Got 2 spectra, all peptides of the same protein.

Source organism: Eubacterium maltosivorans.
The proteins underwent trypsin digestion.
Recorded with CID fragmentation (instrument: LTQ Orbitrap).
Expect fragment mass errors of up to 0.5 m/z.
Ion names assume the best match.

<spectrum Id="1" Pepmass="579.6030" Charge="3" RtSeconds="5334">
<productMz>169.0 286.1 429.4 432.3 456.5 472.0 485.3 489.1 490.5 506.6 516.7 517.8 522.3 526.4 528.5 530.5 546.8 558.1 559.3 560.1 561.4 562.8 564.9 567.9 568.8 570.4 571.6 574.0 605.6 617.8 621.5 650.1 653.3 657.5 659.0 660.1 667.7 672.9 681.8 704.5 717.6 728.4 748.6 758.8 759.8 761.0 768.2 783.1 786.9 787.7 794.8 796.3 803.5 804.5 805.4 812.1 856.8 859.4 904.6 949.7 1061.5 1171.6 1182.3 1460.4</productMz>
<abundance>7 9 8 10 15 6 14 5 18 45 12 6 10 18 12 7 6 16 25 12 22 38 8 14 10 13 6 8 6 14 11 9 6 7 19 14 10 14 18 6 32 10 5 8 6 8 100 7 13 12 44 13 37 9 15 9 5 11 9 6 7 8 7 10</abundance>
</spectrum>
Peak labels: {"768.2": "y13^2", "506.6": "y13-H2O^3 or y13-NH3^3", "794.8": "y14-H2O^2 or y14-NH3^2", "803.5": "y14^2", "717.6": "y12^2", "681.8": "y11^2", "672.9": "y11-H2O^2", "796.3": "b14^2", "786.9": "b14-H2O^2", "528.5": "y4", "286.1": "b3-H2O", "574.0": "precursor-H2O^3", "429.4": "y7^2", "657.5": "y5", "605.6": "b11^2", "489.1": "b5"}
Best candidate: MATANFDESIEMHIK
Probability: 99%

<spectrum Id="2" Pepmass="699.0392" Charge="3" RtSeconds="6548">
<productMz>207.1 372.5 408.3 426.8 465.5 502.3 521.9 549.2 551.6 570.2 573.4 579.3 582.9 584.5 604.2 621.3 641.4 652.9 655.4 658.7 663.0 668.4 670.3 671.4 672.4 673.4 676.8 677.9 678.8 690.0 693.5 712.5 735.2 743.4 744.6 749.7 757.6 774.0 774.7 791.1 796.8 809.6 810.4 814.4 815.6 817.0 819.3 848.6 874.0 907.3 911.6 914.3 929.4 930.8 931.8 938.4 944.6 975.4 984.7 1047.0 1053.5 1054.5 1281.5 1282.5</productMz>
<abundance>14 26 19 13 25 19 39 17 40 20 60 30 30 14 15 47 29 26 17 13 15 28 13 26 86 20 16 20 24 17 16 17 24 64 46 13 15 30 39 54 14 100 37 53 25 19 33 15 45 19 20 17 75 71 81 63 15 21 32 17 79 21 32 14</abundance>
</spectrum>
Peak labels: {"809.6": "y15^2", "672.4": "y6", "1053.5": "b9", "929.4": "y9", "930.8": "y17^2", "743.4": "y7", "938.4": "b8", "573.4": "y5", "814.4": "y8", "621.3": "y17^3", "521.9": "y10^2", "1281.5": "b11", "582.9": "y16^3", "774.0": "y14^2", "579.3": "y11^2", "641.4": "b11^2", "652.9": "y12^2", "815.6": "y8 isotope", "465.5": "y9^2", "1054.5": "b9 isotope", "975.4": "b18^2", "673.4": "y6 isotope", "502.3": "y4", "712.5": "b13^2", "549.2": "b5", "676.8": "b12^2", "1282.5": "b11 isotope"}
Best candidate: SFDKAELFDLDAAVAQVKK
Probability: 99%

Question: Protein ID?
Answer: Large ribosomal subunit protein uL1 (rplA, A0A4P9CC81).

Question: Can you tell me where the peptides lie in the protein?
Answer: SFDKAELFDLDAAVAQVKK (13-31), MATANFDESIEMHIK (32-46).

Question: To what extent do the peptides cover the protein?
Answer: 15%, that is 34 of 229 residues.